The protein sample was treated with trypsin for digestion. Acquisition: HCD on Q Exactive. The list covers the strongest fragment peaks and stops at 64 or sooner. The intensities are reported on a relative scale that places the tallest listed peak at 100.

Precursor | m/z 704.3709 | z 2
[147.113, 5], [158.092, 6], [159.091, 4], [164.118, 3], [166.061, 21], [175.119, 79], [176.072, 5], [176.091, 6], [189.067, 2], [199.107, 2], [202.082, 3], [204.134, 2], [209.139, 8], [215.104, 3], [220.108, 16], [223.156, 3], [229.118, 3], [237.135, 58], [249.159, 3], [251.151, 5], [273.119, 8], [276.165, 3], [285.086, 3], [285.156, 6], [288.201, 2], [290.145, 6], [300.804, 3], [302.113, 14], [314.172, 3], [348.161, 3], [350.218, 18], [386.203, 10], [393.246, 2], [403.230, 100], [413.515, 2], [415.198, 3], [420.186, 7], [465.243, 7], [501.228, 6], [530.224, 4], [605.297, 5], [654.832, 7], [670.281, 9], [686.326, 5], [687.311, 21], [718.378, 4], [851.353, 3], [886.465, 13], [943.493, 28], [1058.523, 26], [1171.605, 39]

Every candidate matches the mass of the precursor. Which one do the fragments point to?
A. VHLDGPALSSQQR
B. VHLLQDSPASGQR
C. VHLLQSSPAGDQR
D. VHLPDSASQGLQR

A, VHLDGPALSSQQR. For the b and y ions, the match counts are 11 for A, 6 for B, 6 for C and 6 for D.

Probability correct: 99%
Peak annotations:
mz,ion
175.119,y1
237.135,b2
1171.605,y11
943.493,y9
1058.523,y10
350.218,b3
886.465,y8
386.203,y7-H2O 2+
209.139,a2
465.243,b4
654.832,y12 2+
158.092,y1-NH3
605.297,y5
251.151,int. HL
718.378,y6
223.156,int. HL-CO
229.118,int. LD